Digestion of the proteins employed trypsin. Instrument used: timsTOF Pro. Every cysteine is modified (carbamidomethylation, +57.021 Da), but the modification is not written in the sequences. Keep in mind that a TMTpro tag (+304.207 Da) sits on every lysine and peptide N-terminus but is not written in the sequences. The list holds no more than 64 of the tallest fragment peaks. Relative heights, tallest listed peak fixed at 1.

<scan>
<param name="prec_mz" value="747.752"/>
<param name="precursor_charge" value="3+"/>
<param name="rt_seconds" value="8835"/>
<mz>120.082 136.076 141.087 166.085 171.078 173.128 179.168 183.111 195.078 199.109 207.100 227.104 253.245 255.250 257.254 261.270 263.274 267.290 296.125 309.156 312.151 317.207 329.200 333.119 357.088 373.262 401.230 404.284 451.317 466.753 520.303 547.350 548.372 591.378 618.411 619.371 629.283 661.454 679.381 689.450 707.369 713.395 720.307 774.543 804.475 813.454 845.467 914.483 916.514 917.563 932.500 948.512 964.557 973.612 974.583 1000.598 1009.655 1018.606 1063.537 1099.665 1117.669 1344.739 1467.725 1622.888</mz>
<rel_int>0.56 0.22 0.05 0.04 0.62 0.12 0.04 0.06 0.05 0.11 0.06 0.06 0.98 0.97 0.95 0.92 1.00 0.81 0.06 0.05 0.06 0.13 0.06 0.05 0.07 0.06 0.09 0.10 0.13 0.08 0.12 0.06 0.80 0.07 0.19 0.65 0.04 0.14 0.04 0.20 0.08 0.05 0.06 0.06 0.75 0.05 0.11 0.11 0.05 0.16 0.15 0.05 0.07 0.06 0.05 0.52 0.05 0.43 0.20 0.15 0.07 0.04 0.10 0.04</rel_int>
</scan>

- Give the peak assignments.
  * 451.317 = y1
* 548.372 = y2
* 661.454 = y3
* 774.543 = y4
* 1622.888 = y11
* 520.303 = b2
* 619.371 = b3
* 845.467 = b5
* 932.500 = b6
* 1063.537 = b7
* 1467.725 = b10
* 914.483 = b6-H2O
* 591.378 = a3
* 120.082 = Imm-F

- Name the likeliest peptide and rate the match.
    SQVPESMFQEILPK (99%)

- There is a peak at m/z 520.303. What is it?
  The m/z 520.303 peak is b2, meaning the first 2 residues (SQ), charge 1+.